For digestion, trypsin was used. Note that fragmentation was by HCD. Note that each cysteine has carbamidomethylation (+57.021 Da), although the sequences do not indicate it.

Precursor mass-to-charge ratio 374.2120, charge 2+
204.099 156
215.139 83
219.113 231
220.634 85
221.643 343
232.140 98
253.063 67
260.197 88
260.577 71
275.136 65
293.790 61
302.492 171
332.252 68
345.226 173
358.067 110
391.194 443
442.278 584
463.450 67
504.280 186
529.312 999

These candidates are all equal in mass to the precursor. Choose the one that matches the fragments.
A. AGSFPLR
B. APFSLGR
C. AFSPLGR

C, namely AFSPLGR. How many b and y ions match? 0 for A, 2 for B and 6 for C.

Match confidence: 0.98
Assigned peaks:
219.11,b2+
221.64,y4++
232.14,y2+
345.23,y3+
442.28,y4+
529.31,y5+